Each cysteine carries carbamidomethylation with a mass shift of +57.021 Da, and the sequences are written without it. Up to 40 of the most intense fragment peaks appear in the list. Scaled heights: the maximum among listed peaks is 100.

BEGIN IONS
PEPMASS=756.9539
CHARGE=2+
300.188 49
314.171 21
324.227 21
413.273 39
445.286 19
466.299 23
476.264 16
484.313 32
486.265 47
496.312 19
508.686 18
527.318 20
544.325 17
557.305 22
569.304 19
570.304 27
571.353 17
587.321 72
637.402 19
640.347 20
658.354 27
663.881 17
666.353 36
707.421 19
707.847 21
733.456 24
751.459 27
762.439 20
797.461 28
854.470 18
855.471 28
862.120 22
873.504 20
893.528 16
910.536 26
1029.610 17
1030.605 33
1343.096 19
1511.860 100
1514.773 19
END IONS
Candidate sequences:
1. VVTIAPGLFATPLLT | 0.60
Observed mass: 1511.893 Da
Peak labels: 300.188 = b3+ | 486.265 = internal PGLFA | 413.273 = b4+ | 484.313 = b5+ | 751.459 = b8+ | 733.456 = b8-H2O+ | 466.299 = b5-H2O+ | 324.227 = internal PLL | 762.439 = y7+ | 544.325 = y5+ | 1029.610 = y10+

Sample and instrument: Sample source (organism): Mus musculus. Sample conditions: material: sperm from caudal epididymis; time: 8 weeks old; multiplexed genotypes: Tmem232 knockout and wild type. The digest was prepared with trypsin. Acquired on timsTOF Pro. Charge deconvolution was applied to those fragments whose charge was readable.